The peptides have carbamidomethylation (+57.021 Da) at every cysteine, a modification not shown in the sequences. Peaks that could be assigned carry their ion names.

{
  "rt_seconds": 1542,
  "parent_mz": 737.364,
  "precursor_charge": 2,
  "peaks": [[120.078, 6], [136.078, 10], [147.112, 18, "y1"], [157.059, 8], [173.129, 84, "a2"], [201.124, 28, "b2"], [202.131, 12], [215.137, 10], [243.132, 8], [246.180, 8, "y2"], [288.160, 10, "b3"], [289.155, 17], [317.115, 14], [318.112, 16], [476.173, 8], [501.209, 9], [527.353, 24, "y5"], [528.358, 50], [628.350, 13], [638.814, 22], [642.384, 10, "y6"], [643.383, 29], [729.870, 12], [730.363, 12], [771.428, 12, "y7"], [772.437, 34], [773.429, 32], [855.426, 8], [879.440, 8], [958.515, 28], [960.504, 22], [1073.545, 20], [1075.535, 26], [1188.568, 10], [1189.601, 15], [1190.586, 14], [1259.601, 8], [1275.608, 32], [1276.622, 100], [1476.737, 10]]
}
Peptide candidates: {"SISNDWEDPLAVK": "99%"}
Modifications: none
Calculated monoisotopic mass: 1472.7147 Da
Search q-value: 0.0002

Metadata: Conditions of this sample: organism: Schwanniomyces etchellsii; strain: CECT 11406; material: yeast cells. The protein sample was treated with trypsin for digestion. Data were collected on TripleTOF 6600+.